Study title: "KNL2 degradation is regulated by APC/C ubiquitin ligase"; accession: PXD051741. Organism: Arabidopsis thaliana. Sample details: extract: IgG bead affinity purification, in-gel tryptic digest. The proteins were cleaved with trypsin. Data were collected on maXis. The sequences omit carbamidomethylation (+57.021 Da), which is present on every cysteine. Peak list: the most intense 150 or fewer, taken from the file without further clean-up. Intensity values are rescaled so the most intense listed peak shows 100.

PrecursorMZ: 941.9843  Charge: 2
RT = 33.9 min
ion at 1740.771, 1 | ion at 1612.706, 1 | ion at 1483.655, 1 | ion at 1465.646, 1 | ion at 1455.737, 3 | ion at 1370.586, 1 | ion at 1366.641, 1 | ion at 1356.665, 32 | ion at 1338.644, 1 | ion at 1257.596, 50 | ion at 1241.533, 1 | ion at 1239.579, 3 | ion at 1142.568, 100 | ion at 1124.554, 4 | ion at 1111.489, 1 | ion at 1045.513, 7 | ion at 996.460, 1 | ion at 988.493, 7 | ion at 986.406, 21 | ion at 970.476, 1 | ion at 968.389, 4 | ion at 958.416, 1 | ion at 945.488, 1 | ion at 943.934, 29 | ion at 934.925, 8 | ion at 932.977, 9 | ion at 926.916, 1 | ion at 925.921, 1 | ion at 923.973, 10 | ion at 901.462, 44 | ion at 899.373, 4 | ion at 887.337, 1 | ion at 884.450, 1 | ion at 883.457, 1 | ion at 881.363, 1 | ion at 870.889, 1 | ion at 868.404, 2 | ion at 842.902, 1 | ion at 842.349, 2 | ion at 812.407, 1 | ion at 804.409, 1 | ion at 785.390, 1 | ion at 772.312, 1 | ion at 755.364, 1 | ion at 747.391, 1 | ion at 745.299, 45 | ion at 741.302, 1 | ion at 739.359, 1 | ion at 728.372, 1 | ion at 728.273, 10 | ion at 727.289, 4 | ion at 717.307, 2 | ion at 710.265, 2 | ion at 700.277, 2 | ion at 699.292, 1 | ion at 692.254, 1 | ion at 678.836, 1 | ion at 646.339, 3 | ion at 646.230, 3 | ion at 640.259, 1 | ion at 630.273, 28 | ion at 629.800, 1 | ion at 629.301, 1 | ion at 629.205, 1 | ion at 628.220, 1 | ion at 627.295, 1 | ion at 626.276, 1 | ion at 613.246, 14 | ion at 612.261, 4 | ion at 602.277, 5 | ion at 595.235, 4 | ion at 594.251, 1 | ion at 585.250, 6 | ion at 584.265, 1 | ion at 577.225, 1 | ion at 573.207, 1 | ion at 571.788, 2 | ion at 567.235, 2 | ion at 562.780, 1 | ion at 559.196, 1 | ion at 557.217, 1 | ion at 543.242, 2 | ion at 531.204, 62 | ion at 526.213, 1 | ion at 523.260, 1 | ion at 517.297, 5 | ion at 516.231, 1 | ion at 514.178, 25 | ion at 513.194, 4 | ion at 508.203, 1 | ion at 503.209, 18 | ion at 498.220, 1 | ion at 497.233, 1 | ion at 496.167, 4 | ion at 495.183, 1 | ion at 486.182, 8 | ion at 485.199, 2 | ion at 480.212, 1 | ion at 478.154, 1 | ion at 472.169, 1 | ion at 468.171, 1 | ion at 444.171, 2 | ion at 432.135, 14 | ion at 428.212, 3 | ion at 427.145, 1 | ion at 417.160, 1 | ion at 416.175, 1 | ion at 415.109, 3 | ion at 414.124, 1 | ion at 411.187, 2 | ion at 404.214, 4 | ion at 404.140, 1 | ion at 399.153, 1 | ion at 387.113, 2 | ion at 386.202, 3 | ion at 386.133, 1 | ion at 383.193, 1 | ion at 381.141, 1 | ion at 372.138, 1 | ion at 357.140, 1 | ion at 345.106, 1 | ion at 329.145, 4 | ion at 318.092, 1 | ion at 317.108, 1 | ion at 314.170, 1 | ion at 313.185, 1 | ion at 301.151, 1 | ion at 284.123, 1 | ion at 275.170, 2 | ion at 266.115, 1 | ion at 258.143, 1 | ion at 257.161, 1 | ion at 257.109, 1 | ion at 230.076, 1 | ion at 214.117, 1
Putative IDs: no confident match
Neutral mass: 1881.954 Da